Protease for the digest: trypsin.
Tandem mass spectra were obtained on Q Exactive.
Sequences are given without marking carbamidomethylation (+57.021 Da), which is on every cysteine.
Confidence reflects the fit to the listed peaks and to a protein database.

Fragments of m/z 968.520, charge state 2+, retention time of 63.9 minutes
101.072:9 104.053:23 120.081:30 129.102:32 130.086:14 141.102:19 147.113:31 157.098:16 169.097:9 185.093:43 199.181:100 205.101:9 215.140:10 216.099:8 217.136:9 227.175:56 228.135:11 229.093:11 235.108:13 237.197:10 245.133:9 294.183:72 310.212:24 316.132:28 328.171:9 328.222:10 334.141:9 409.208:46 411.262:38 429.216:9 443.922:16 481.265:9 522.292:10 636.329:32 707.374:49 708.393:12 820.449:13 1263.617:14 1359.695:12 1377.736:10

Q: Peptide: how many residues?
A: Its length is 17 residues.

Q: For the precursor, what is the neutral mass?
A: 1935.025 Da, the result of (m/z minus 1.00728) times 2.

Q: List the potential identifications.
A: LITTMLNNSQIANIDFK
Estimated confidence: 0.99

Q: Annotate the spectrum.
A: 147.113 (y1) | 294.183 (y2) | 409.208 (y3) | 522.292 (y4) | 636.329 (y5) | 707.374 (y6) | 820.449 (y7) | 1263.617 (y11) | 227.175 (b2) | 328.222 (b3) | 129.102 (y1-H2O) | 130.086 (y1-NH3) | 1359.695 (y12-NH3) | 310.212 (b3-H2O) | 411.262 (b4-H2O) | 199.181 (a2) | 215.140 (internal IT) | 216.099 (internal SQ) | 217.136 (internal ML-CO) | 228.135 (internal LN) | 229.093 (internal NN) | 245.133 (internal ML) | 316.132 (internal TTM-H2O) | 334.141 (internal TTM) | 101.072 (imm Q) | 104.053 (imm M) | 120.081 (imm F)

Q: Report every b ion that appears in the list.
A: b2 and b3.